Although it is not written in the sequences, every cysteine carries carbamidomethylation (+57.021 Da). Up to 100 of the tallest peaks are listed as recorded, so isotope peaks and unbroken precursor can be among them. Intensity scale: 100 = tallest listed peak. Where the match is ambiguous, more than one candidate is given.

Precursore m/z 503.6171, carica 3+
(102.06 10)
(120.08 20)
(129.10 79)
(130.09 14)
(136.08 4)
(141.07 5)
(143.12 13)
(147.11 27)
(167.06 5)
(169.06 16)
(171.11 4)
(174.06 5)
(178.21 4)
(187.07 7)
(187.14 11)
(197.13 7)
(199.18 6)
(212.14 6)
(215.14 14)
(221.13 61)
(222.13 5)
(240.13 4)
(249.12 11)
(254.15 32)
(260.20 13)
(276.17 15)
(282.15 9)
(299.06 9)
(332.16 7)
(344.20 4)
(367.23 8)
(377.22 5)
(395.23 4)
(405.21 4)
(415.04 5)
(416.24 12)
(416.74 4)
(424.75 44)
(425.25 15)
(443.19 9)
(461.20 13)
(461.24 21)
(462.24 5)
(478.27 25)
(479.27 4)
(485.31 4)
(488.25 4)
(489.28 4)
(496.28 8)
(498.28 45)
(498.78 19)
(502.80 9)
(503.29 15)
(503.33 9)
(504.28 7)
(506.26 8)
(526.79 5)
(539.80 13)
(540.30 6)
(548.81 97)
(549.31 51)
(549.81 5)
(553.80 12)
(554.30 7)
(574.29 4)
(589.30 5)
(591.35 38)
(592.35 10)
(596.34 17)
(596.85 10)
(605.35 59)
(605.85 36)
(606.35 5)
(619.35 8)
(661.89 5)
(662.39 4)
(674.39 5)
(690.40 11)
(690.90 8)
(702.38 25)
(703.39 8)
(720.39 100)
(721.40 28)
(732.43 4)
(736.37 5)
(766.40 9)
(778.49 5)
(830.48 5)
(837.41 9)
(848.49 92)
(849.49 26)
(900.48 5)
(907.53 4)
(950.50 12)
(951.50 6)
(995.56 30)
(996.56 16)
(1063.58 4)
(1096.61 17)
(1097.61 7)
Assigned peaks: none
Best hit: no reliable match

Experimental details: This sample is of Borreliella burgdorferi origin. Sample conditions: run type: fraction series; strain: B31-5A4; extract: total proteome, high pH reversed-phase fractionation; fraction: fraction 13.